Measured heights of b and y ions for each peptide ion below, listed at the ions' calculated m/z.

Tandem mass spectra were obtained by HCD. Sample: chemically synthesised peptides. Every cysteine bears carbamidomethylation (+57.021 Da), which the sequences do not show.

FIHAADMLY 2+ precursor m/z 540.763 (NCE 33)
182.081 100 [y1+]
295.165 11 [y2+]
328.164 2 [b6++]
393.684 1 [b7++]
398.219 25 [b3+]
469.256 16 [b4+]
540.293 13 [b5+]
655.320 87 [b6+]
786.360 88 [b7+]
899.444 18 [b8+]

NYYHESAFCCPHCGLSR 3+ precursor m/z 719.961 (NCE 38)
175.119 19 [y1+]
262.151 11 [y2+]
278.114 26 [b2+]
354.143 6 [b5++]
365.177 23 [y6++]
375.235 4 [y3+]
413.703 13 [y7++]
432.257 31 [y4+]
441.177 14 [b3+]
573.734 10 [y9++]
578.236 9 [b4+]
592.287 57 [y5+]
647.268 7 [y10++]
682.786 4 [y11++]
707.278 8 [b5+]
726.302 10 [y12++]
729.346 27 [y6+]
790.824 5 [y13++]
794.310 5 [b6+]
826.399 100 [y7+]
859.353 6 [y14++]
865.348 9 [b7+]
892.324 3 [b14++]
1012.416 6 [b8+]
1146.460 24 [y9+]
1293.529 9 [y10+]
1364.566 4 [y11+]
1451.598 10 [y12+]
1580.640 3 [y13+]

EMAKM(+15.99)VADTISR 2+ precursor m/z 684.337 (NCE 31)
175.119 22 [y1+]
261.090 29 [b2+]
262.151 16 [y2+]
332.127 7 [b3+]
460.222 7 [b4+]
476.283 55 [y4+]
518.776 56 [y9++]
554.295 31 [y10++]
591.310 29 [y5+]
607.258 12 [b5+]
619.815 13 [y11++]
662.347 94 [y6+]
761.415 100 [y7+]
908.451 81 [y8+]
1036.546 13 [y9+]
1107.583 13 [y10+]

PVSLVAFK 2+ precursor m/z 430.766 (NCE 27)
147.113 16 [y1+]
197.128 26 [b2+]
284.160 6 [b3+]
294.181 11 [y2+]
365.218 12 [y3+]
397.245 5 [b4+]
464.287 9 [y4+]
496.313 4 [b5+]
567.350 3 [b6+]
577.371 7 [y5+]
664.403 100 [y6+]
763.471 36 [y7+]

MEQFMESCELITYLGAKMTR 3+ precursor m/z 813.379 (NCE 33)
175.119 69 [y1+]
261.090 42 [b2+]
389.149 36 [b3+]
663.361 60 [y6+]
698.387 9 [y12++]
776.445 39 [y7+]
778.402 10 [y13++]
821.918 12 [y14++]
886.440 13 [y15++]
939.508 40 [y8+]
951.960 21 [y16++]
1025.494 11 [y17++]
1040.556 100 [y9+]
1153.640 60 [y10+]
1395.766 9 [y12+]

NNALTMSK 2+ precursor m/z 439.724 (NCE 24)
147.113 10 [y1+]
229.093 59 [b2+]
234.145 30 [y2+]
290.162 1 [y5++]
300.130 34 [b3+]
365.185 31 [y3+]
382.702 5 [y7++]
413.214 2 [b4+]
466.233 89 [y4+]
514.262 1 [b5+]
579.317 78 [y5+]
650.354 100 [y6+]
764.397 17 [y7+]

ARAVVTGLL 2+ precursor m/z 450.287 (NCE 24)
132.102 49 [y1+]
228.146 1 [b2+]
245.186 9 [y2+]
249.163 1 [b5++]
299.183 1 [b3+]
299.687 1 [b6++]
302.207 2 [y3+]
328.198 11 [b7++]
384.740 9 [b8++]
398.251 3 [b4+]
403.255 4 [y4+]
497.319 12 [b5+]
502.324 1 [y5+]
598.367 12 [b6+]
655.389 100 [b7+]
768.473 81 [b8+]